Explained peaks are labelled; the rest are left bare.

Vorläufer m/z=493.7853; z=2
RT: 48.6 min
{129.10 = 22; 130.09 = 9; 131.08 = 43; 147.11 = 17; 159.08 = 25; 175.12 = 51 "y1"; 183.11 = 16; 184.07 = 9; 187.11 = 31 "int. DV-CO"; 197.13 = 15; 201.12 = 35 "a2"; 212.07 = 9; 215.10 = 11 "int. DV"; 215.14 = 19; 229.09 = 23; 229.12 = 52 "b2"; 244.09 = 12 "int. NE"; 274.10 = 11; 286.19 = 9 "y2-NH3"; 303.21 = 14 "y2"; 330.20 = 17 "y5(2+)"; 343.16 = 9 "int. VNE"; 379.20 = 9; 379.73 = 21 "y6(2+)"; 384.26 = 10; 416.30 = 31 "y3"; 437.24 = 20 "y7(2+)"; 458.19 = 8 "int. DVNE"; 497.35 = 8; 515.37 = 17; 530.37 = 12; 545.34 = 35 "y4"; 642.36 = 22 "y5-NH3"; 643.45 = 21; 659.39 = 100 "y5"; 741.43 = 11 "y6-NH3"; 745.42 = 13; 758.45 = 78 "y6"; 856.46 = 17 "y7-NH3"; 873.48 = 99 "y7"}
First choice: IDVNEIKR
Estimated confidence: 0.99
Calculated mass: 985.5556 Da | Precursor error: +0.4 ppm | Bonds covered: 7 of 7 | Taxon: Fusobacterium nucleatum

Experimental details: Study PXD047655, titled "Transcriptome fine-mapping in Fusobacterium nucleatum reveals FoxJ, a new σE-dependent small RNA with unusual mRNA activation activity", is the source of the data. Origin (species): Fusobacterium nucleatum subsp. nucleatum ATCC 23726. Digest: trypsin. MS instrument: Orbitrap Fusion | fragmentation: HCD.